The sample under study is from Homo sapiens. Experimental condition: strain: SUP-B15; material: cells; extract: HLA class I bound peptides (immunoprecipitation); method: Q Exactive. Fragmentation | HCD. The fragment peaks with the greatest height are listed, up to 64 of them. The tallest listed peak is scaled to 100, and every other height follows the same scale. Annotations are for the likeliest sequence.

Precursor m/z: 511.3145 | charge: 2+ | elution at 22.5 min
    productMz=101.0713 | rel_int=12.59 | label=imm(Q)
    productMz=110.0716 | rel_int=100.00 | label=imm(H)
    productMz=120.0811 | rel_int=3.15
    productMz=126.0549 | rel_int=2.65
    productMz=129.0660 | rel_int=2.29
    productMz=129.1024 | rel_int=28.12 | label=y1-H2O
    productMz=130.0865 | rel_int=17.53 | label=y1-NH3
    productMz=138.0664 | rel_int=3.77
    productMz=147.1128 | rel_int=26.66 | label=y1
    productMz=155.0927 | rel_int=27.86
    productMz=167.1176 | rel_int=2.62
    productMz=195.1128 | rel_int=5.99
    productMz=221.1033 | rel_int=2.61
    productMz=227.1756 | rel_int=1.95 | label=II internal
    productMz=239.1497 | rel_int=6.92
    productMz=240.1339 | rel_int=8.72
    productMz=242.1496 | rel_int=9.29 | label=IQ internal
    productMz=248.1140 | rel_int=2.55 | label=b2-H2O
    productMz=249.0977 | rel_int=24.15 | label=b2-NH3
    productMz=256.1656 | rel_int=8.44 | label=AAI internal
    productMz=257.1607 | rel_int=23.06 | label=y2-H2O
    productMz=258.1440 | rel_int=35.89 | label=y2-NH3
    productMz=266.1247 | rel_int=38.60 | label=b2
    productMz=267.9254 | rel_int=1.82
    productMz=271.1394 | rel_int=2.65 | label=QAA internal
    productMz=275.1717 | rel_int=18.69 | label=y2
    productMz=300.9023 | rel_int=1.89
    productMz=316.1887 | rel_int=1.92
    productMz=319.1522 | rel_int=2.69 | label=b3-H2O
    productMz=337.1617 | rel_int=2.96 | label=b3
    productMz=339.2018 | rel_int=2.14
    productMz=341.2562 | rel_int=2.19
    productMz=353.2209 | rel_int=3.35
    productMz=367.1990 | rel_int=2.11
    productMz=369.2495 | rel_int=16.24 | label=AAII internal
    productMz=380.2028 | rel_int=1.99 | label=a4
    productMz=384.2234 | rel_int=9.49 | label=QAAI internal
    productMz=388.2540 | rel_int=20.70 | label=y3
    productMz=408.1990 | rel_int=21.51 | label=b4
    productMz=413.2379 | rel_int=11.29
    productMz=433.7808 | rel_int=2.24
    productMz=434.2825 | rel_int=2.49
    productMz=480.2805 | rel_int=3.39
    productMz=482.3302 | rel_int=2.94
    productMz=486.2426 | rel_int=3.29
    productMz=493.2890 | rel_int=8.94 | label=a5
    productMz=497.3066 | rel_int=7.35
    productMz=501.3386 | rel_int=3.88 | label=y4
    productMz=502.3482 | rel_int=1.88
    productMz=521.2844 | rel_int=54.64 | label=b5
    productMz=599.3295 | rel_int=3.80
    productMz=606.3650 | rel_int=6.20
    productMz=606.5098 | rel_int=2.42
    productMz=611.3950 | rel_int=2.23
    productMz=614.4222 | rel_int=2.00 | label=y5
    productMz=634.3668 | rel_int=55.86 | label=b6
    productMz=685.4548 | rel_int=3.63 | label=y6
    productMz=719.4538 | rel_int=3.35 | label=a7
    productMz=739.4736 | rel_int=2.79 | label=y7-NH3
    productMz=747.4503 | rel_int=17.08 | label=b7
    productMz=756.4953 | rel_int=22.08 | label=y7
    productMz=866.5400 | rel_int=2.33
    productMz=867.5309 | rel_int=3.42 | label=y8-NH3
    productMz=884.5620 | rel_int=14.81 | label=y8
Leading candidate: HQAAIIIQK
P(correct): 0.99
Next best: none in contention
PTMs: none; Theoretical neutral mass: 1020.6080 Da; Precursor error: +6.3 ppm; Protein match: Abnormal spindle-like microcephaly-associated protein (ASPM, Q8IZT6); Protein positions: 2625-2633; Measured neutral mass: 1020.614 Da; Residues whose order the peaks leave open: none